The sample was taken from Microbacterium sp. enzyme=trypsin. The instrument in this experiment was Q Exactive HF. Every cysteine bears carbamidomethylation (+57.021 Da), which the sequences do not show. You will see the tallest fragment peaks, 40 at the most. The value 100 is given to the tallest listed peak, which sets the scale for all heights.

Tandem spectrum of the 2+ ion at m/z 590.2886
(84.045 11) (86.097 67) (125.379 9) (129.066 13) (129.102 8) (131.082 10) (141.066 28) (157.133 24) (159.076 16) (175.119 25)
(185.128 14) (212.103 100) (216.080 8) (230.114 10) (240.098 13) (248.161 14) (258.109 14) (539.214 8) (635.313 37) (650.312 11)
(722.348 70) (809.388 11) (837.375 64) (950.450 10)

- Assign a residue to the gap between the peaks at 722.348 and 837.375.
  The difference is 115.027, which corresponds to aspartate (D), residue mass 115.027.

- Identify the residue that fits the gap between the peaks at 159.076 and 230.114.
  The distance between the peaks is 71.038, which fits the residue mass of alanine (A), 71.037.

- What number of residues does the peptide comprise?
  Its length is 11 residues.

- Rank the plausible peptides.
  GTALDSPEAYR
Probability correct: 99%
Competing matches: none

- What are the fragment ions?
  84.045: imm. E-H2O; 86.097: imm. L/I; 131.082: a2; 141.066: b2-H2O; 157.133: int AL-CO; 159.076: b2; 175.119: y1; 185.128: int AL; 212.103: b3-H2O; 230.114: b3; 635.313: y5; 722.348: y6; 837.375: y7

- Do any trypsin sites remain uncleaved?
  Count: 0.

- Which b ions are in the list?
  b2 and b3.

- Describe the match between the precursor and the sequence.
  The deviation from the calculated m/z of 590.2857 is +5.0 ppm.